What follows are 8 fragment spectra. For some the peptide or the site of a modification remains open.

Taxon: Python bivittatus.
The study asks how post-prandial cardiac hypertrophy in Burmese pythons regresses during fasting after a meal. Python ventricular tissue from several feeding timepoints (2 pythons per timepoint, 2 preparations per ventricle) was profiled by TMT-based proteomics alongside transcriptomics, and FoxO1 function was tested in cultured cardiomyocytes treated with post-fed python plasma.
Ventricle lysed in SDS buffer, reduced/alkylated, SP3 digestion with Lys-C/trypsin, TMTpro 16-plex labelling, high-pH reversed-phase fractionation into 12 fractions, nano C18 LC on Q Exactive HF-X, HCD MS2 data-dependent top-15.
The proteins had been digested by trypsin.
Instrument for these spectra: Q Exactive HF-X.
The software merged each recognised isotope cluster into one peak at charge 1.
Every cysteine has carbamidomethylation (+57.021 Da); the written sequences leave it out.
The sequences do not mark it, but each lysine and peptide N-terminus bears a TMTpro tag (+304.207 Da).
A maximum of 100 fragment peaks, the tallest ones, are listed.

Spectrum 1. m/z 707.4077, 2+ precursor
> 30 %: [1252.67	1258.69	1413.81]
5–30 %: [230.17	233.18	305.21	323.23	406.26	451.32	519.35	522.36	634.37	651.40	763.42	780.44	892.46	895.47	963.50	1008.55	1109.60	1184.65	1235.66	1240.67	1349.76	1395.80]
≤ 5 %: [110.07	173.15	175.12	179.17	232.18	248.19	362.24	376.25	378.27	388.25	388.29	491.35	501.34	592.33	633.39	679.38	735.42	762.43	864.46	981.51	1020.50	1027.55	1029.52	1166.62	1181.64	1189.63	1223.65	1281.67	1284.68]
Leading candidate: TLDEEAK (95%)
PTMs: only the fixed ones
Order not shown by the fragments: none
Fragment annotation: 305.21: cleaved tag; 378.27: a1; 406.26: b1; 451.32: y1; 491.35: a2; 501.34: b2-H2O; 519.35: b2; 522.36: y2; 633.39: y3-H2O; 634.37: b3; 651.40: y3; 735.42: a4; 762.43: y4-H2O; 763.42: b4; 780.44: y4; 864.46: a5; 892.46: b5; 895.47: y5; 963.50: b6; 1008.55: y6; 1413.81: parent

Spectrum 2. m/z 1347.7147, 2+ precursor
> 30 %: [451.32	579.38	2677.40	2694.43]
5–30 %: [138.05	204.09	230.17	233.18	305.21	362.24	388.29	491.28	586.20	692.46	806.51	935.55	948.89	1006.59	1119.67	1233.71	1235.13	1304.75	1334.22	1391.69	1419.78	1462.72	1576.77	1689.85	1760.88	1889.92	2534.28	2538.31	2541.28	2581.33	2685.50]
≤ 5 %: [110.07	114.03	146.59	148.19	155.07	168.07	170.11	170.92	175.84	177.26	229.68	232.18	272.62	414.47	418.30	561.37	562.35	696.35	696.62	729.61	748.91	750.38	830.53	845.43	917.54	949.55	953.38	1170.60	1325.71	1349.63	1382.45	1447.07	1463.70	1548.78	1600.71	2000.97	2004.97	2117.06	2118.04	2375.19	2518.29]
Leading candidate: unidentified

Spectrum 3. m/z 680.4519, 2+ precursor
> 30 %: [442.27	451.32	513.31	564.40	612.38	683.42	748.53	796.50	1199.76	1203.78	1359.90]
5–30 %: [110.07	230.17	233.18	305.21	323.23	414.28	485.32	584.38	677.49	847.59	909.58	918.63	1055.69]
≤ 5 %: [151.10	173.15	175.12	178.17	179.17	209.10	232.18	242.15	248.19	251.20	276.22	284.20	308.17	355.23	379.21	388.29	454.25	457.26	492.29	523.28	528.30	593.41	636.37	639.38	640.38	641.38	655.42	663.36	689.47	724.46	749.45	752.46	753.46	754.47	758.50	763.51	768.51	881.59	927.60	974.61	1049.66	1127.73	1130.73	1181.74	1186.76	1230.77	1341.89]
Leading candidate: HAVAIIK (90%)
PTMs: only the fixed ones
Order not shown by the fragments: none
Fragment annotation: 110.07: imm H; 242.15: AVA internal; 284.20: VAI internal; 305.21: cleaved tag; 355.23: AVAI internal; 414.28: a1; 442.27: b1; 451.32: y1; 485.32: a2; 513.31: b2; 564.40: y2; 584.38: a3; 612.38: b3; 655.42: a4; 677.49: y3; 683.42: b4; 748.53: y4; 768.51: a5; 796.50: b5; 847.59: y5; 881.59: a6; 909.58: b6; 918.63: y6; 1359.90: parent

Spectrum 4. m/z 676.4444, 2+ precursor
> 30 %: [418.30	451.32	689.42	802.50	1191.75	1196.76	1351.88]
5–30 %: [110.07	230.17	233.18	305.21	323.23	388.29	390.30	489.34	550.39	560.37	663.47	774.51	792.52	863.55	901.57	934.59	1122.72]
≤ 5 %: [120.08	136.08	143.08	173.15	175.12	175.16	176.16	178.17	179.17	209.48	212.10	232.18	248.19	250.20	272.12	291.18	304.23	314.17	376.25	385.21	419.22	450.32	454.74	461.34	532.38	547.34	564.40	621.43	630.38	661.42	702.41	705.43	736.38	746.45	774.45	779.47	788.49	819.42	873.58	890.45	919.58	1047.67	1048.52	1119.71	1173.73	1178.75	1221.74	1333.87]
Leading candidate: IAAEIVK (90%)
PTMs: only the fixed ones
Order not shown by the fragments: none
Fragment annotation: 143.08: AA internal; 272.12: AAE internal; 305.21: cleaved tag; 314.17: AEI internal; 385.21: AAEI internal; 390.30: a1; 418.30: b1; 451.32: y1; 461.34: a2; 489.34: b2; 532.38: a3; 550.39: y2; 560.37: b3; 661.42: a4; 663.47: y3; 689.42: b4; 774.51: y4-H2O; 792.52: y4; 802.50: b5; 863.55: y5; 873.58: a6; 901.57: b6; 934.59: y6; 1351.88: parent

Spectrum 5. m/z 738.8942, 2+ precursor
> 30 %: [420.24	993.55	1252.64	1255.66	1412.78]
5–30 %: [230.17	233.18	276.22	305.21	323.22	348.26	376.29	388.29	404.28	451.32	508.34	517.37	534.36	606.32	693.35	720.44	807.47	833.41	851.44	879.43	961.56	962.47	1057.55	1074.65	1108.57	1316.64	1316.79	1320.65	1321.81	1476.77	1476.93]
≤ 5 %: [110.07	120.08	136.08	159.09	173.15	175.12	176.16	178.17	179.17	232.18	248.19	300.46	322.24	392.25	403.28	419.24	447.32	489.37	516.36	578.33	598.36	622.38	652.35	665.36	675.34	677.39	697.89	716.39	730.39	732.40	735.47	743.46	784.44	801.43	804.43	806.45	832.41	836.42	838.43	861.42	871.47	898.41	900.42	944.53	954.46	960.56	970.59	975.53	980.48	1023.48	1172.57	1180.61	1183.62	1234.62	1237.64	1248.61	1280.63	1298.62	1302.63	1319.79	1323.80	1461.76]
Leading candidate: unidentified

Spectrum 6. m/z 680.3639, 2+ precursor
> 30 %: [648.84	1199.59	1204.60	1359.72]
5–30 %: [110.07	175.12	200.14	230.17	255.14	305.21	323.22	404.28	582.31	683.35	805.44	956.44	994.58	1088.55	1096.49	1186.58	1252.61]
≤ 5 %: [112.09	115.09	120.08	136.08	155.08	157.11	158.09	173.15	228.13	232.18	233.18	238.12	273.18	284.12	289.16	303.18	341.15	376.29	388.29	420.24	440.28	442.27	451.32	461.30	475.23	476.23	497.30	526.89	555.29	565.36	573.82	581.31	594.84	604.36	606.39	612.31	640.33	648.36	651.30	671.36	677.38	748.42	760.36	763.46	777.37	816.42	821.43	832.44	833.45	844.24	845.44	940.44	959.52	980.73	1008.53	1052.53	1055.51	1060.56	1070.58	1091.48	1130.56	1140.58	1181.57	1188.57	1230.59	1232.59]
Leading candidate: VGSEAGPGEPR (95%)
PTMs: only the fixed ones
Order not shown by the fragments: S3-E4, P7-G8
Fragment annotation: 112.09: imm R-NH3; 157.11: y1-H2O; 158.09: y1-NH3; 175.12: y1; 255.14: y2-NH3; 305.21: cleaved tag; 376.29: a1; 404.28: b1; 461.30: b2; 555.29: y5; 612.31: y6; 671.36: parent-H2O++; 677.38: b4; 683.35: y7; 748.42: b5; 805.44: b6; 956.44: y10; 959.52: b8; 1060.56: a9; 1088.55: b9; 1359.72: parent

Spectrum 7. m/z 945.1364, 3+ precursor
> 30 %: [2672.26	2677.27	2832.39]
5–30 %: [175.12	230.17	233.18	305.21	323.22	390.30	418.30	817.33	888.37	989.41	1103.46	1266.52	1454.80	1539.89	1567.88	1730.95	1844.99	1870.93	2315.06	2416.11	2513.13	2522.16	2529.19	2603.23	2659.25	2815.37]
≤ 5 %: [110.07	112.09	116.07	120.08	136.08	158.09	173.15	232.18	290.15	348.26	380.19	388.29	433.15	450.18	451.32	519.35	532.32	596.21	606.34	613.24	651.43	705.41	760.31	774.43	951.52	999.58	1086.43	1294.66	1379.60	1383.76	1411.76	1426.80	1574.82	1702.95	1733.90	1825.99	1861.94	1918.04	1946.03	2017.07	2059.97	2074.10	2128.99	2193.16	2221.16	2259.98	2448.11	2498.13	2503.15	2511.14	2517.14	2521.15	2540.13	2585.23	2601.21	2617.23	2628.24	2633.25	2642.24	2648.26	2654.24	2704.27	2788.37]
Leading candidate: unassigned

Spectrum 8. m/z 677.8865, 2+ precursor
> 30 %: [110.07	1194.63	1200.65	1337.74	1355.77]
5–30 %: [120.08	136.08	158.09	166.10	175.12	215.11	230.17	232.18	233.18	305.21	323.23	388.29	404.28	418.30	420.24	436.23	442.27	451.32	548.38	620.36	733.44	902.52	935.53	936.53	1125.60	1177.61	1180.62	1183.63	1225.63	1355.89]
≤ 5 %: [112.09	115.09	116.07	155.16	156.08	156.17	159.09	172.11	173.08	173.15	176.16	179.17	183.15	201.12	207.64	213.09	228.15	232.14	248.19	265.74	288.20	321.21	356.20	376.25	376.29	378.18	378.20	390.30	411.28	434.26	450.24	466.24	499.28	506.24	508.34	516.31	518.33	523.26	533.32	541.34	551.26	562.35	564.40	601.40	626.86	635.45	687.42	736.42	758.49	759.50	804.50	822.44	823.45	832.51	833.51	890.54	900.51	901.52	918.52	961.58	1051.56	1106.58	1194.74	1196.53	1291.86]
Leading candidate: DLSLVGAYGR (90%)
PTMs: only the fixed ones
Order not shown by the fragments: A7-Y8
Fragment annotation: 112.09: imm R-NH3; 136.08: imm Y; 158.09: y1-NH3; 175.12: y1; 215.11: y2-NH3; 232.14: y2; 305.21: cleaved tag; 378.18: y3-NH3; 420.24: b1; 466.24: y4; 506.24: y5-NH3; 523.26: y5; 533.32: b2; 620.36: b3; 733.44: b4; 822.44: y8; 832.51: b5; 935.53: y9